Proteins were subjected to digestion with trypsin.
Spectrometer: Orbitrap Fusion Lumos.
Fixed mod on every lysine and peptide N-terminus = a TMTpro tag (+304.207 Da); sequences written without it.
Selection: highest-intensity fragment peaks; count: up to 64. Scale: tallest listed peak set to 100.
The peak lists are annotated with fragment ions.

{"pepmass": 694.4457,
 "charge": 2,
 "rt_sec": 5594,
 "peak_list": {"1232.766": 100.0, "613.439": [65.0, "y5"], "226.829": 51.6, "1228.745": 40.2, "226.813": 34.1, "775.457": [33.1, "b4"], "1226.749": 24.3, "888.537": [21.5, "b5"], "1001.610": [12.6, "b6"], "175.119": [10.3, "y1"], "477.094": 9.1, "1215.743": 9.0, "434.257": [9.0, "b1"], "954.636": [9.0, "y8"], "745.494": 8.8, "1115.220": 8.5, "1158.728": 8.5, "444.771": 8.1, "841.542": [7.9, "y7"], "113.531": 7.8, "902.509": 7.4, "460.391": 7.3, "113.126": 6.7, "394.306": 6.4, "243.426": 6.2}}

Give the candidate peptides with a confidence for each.
* ELLDLLVLR (99%)

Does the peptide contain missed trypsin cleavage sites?
No missed sites.

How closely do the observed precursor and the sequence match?
That is an error of -0.2 ppm, since the calculated m/z is 694.4458.

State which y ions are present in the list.
y1, y5, y7 and y8.

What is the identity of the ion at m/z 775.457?
m/z 775.457 is b4: the first 4 residues (ELLD), charge 1+.